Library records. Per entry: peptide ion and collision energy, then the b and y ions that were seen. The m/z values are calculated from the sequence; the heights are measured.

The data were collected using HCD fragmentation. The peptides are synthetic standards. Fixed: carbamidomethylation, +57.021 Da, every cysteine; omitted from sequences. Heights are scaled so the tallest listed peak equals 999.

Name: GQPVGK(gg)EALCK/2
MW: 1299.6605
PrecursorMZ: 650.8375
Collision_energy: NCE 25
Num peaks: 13
147.1128 10 y1
186.0873 110 b2
283.1401 10 b3
307.1435 20 y2
382.2085 20 b4
491.2646 10 y4
558.2975 999 y9++
620.3073 20 y5
862.4451 10 y6
919.4666 100 y7
994.5316 10 b9
1018.5350 20 y8
1115.5878 240 y9

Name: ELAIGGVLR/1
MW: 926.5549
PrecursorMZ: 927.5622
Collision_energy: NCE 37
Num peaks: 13
175.1190 999 y1
243.1339 709 b2
288.2030 130 y2
314.1711 749 b3
387.2714 40 y3
427.2551 130 b4
444.2929 100 y4
501.3144 140 y5
541.2980 140 b6
614.3984 80 y6
640.3665 80 b7
685.4355 90 y7
798.5196 300 y8

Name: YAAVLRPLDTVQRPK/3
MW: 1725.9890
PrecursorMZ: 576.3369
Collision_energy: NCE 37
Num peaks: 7
235.1077 444 b2
661.8988 222 y11++
711.4330 333 y12++
728.4413 222 y6
746.9515 999 y13++
782.4701 555 y14++
1053.6051 222 y9

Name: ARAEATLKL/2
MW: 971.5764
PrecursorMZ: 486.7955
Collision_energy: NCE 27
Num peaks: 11
132.1019 40 y1
260.1969 250 y2
373.2809 30 y3
421.2481 50 b8++
428.2252 30 b4
499.2623 40 b5
545.3657 10 y5
600.3100 230 b6
713.3940 999 b7
745.4454 10 y7
841.4890 50 b8

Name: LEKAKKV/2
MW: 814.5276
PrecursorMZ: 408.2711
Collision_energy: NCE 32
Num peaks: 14
118.0863 190 y1
243.1339 380 b2
246.1812 400 y2
287.2078 240 y5++
349.7316 230 b6++
351.7291 210 y6++
371.2289 60 b3
374.2762 240 y3
442.2660 230 b4
445.3133 370 y4
570.3610 90 b5
573.4083 999 y5
698.4559 70 b6
702.4509 529 y6

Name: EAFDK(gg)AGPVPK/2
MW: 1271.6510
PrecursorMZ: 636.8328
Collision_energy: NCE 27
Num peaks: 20
147.1128 40 y1
201.0870 110 b2
244.1656 999 y2
343.2340 10 y3
348.1554 20 b3
405.7452 60 y7++
440.2867 70 y4
463.1823 30 b4
463.2587 50 y8++
497.3082 290 y5
536.7929 380 y9++
568.3453 310 y6
572.3115 70 y10++
705.3203 50 b5
776.3574 50 b6
810.4832 140 y7
833.3788 20 b7
925.5101 240 y8
1029.5000 260 b9
1072.5786 170 y9

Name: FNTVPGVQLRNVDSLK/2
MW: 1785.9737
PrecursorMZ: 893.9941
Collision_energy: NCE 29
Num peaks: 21
147.1128 80 y1
260.1969 40 y2
262.1186 250 b2
347.2289 200 y3
363.1663 480 b3
462.2347 90 b4
663.3699 649 b12++
675.3672 10 y6
712.9146 90 y13++
715.3774 10 b7
763.4385 80 y14++
820.4600 40 y15++
820.9414 50 b15++
831.4683 10 y7
944.5524 30 y8
1072.6110 70 y9
1228.7008 50 y11
1325.7535 999 y12
1424.8220 30 y13
1440.7594 100 b13
1640.8755 10 b15

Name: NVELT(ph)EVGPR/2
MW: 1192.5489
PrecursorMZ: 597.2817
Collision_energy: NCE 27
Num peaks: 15
175.1190 40 y1
214.1186 999 b2
272.1717 150 y2
329.1932 839 y3
343.1612 529 b3
426.2048 30 y7++
428.2616 330 y4
456.2453 90 b4
490.7261 80 y8++
540.2603 160 y9++
557.3042 220 y5
738.3182 250 y6
766.3019 50 b6
851.4023 450 y7
980.4448 969 y8

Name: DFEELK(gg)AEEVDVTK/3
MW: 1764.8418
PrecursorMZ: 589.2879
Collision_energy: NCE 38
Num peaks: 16
147.1128 470 y1
248.1605 999 y2
263.1026 719 b2
281.1658 30 y5++
347.2289 519 y3
392.1452 330 b3
462.2558 739 y4
521.1878 240 b4
561.3243 559 y5
566.7958 160 y9++
623.3379 100 y10++
690.3668 549 y6
819.4094 539 y7
890.4465 939 y8
947.4469 40 b7
1132.5845 110 y9

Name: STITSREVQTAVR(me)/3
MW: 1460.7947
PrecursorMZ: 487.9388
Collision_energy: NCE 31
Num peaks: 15
189.0870 110 b2
189.1346 60 y1
288.2030 10 y2
359.2401 30 y3
460.2878 80 y4
486.7829 20 y8++
530.2989 210 y9++
580.8228 999 y10++
588.3464 60 y5
637.3647 859 y11++
687.4148 20 y6
687.8886 40 y12++
775.3945 20 b7
816.4574 20 y7
874.4629 10 b8

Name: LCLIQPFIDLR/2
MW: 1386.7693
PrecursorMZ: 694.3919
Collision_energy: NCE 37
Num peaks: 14
175.1190 170 y1
274.1220 999 b2
288.2030 939 y2
387.2061 430 b3
403.2299 70 y3
500.2901 20 b4
516.3140 20 y4
663.3824 40 y5
760.4352 749 y6
872.4698 80 b7
888.4938 260 y7
1001.5778 300 y8
1114.6619 240 y9
1274.6925 20 y10

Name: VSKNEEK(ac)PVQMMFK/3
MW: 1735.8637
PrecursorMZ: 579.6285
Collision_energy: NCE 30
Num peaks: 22
147.1128 100 y1
187.1077 80 b2
294.1812 110 y2
315.2027 20 b3
425.2217 100 y3
429.2218 80 b7++
440.7246 370 y7++
477.7482 10 b8++
525.7773 40 y8++
556.2622 120 y4
558.2882 80 b5
591.3117 10 b10++
684.3207 270 y5
687.3308 150 b6
775.8889 110 y12++
783.3892 160 y6
819.4049 320 y13++
857.4363 190 b7
880.4420 999 y7
954.4891 10 b8
1050.5475 40 y8
1179.5901 10 y9

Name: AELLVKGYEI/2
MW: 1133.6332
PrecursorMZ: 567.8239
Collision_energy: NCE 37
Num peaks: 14
132.1019 240 y1
201.0870 999 b2
261.1445 30 y2
314.1711 400 b3
356.2236 30 b7++
424.2078 20 y3
427.2551 90 b4
526.3235 20 b5
609.3243 430 y5
708.3926 240 y6
711.4399 40 b7
821.4767 110 y7
874.5033 20 b8
934.5608 40 y8